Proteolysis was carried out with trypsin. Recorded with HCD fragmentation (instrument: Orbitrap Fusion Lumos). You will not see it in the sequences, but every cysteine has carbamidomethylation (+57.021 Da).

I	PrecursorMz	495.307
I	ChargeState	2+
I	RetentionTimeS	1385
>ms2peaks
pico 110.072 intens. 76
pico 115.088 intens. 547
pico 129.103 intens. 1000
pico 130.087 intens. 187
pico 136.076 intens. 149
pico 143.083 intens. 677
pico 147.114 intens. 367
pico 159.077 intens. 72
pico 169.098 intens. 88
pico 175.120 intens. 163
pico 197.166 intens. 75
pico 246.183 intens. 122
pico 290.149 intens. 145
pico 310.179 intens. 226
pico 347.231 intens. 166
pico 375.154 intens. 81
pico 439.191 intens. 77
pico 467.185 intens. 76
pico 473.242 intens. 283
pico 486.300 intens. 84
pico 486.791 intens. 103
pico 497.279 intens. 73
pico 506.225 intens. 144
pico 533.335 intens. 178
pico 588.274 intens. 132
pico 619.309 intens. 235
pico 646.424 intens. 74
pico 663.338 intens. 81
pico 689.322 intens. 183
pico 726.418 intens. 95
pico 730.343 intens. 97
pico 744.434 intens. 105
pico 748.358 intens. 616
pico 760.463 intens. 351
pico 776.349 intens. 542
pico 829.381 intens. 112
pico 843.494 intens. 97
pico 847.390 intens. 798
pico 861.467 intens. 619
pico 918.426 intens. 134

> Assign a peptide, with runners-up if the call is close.
KTNISVTVK, high

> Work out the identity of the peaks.
y1-H2O (129.103); y1-NH3 (130.087); y1 (147.114); y2 (246.183); y3 (347.231); prec-H2O++ (486.300); prec-NH3++ (486.791); y5 (533.335); y6 (646.424); b7-H2O (726.418); b7 (744.434); y7 (760.463); b8 (843.494)
Probable second peptide in the scan: AAASTDYYK [z=2] - b2 (143.083); y2 (310.179); y3 (473.242); y4 (588.274); y5 (689.322); y6 (776.349); y7 (847.390); y8 (918.426)